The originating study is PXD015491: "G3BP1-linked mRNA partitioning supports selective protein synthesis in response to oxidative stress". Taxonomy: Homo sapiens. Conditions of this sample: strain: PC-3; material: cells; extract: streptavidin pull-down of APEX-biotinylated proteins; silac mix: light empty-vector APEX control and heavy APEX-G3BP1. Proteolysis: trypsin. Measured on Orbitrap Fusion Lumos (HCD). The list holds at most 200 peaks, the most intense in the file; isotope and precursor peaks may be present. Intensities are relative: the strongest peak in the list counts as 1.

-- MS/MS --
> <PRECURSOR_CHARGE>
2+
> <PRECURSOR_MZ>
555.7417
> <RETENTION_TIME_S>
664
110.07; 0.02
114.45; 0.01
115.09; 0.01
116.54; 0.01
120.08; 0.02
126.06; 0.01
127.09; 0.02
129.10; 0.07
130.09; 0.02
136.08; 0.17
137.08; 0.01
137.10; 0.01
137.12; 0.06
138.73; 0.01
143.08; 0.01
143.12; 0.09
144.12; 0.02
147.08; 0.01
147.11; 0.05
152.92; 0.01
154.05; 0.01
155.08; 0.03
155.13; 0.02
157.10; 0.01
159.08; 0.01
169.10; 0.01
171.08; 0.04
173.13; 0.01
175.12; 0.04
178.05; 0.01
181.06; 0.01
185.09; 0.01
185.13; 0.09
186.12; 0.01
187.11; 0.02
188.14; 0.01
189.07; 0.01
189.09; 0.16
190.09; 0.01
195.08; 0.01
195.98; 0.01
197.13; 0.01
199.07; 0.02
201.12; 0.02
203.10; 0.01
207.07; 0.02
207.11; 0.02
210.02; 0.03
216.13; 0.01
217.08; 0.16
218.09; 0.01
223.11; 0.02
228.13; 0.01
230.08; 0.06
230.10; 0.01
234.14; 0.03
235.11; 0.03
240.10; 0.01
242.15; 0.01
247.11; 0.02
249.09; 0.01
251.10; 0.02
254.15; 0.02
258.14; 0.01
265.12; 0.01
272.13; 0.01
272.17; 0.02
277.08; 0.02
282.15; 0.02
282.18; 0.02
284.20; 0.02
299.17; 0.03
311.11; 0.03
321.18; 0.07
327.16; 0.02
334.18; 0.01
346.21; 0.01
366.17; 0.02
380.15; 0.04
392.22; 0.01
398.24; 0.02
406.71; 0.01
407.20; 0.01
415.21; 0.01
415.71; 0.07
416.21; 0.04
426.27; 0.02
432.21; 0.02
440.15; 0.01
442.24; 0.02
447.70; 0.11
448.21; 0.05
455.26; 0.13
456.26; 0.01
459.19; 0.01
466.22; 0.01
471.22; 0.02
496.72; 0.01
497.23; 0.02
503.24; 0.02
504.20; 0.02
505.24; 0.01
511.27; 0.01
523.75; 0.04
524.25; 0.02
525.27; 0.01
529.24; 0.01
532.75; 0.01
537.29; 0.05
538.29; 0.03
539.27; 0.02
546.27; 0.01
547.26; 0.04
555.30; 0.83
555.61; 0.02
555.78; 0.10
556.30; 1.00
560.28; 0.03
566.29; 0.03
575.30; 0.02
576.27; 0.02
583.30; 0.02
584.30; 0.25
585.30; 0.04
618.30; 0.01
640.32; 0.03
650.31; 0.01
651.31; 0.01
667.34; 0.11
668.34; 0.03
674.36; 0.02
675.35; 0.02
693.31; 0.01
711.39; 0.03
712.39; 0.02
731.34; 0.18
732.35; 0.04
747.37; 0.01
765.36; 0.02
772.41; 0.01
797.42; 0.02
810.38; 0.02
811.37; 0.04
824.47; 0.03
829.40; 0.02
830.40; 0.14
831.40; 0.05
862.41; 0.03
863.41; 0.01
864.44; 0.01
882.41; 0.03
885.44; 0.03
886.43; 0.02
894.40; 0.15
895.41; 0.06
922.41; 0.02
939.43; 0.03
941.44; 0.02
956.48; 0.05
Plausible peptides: {"SEYM[Oxidation]EGNVR[Label:13C(6)15N(4)]": "99%"}
Mods: oxidation on M4 and a heavy SILAC label on R9
Molecular formula: C38[13C]6H69N9[15N]4O18S
Calculated mass: 1109.4687 Da
Explained intensity: 34%
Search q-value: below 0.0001
Protein's organism: Homo sapiens
Measured neutral mass: 1109.469 Da
Stretches of unproven order: S1-E2
Peaks accounted for:
- y5, 584.30
- y6, 731.34
- Y immonium, 136.08
- a2, 189.09
- b2, 217.08
- y7, 894.40
- y7-CH4SO, 830.40
- y4, 455.26
- y6-CH4SO, 667.34
- y7++, 447.70
- y1, 185.13
- y7-CH4SO++, 415.71
- y7 iso1, 895.41
- y7-CH4SO iso1, 831.40
- y7++ iso1, 448.21
- b3, 380.15
- y5 iso1, 585.30
- prec-CH4SO++, 523.75
- y6 iso1, 732.35
- y7-CH4SO++ iso1, 416.21
- y5-H2O, 566.29
- y6-CH4SO iso1, 668.34
- y3, 398.24
- prec-CH4SO++ iso1, 524.25
- y6++, 366.17
- y2, 284.20
- b2-H2O, 199.07
- b2 iso1, 218.09
- y6-CH4SO++, 334.18
- y4 iso1, 456.26
- y4++, 228.13
- internal EYM[Oxidation], 440.15
- a2 iso1, 190.09
- Y immonium iso1, 137.08